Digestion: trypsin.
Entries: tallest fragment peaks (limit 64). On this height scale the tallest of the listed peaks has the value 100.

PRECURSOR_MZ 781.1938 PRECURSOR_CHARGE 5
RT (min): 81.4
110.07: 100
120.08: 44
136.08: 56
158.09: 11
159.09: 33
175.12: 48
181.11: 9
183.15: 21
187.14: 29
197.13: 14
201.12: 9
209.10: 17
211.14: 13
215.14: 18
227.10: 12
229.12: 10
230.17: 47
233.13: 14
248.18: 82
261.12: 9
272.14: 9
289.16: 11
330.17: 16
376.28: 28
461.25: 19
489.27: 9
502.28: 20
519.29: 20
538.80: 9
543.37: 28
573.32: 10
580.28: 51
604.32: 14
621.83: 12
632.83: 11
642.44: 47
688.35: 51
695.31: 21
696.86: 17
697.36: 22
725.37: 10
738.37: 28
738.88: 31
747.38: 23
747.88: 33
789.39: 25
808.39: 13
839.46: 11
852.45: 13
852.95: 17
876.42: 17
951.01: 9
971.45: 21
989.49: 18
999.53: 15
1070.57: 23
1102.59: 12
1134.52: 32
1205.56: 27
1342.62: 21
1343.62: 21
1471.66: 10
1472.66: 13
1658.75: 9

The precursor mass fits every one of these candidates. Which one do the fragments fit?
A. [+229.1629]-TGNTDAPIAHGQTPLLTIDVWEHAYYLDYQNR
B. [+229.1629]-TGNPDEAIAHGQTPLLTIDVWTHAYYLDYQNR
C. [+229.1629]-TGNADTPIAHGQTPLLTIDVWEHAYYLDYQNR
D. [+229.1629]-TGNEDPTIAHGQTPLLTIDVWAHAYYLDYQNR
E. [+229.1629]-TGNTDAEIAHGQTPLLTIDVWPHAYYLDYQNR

Which one? C, [+229.1629]-TGNADTPIAHGQTPLLTIDVWEHAYYLDYQNR.

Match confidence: 99%
Interpreted peaks: 175.12 y1; 289.16 y2; 580.28 y4; 695.31 y5; 808.39 y6; 971.45 y7; 1134.52 y8; 1205.56 y9; 1342.62 y10; 1471.66 y11; 502.28 b3; 573.32 b4; 688.35 b5; 789.39 b6; 999.53 b8; 1070.57 b9; 604.32 b10++; 632.83 b11++; 696.86 b12++; 747.38 b13++; 852.45 b15++; 158.09 y1-NH3; 272.14 y2-NH3; 738.37 b13-H2O++; 181.11 int AH-CO; 183.15 int PI-CO; 187.14 int LT-CO; 197.13 int LT-H2O; 201.12 int ID-CO; 209.10 int AH; 211.14 int PI; 215.14 int LT; 229.12 int ID; 330.17 int TID; 110.07 imm H; 136.08 imm Y; 159.09 imm W; 230.17 tag ion; 697.36 b12++ M+1; 738.88 b13-H2O++ M+1; 747.88 b13++ M+1; 852.95 b15++ M+1; 1343.62 y10 M+1; 1472.66 y11 M+1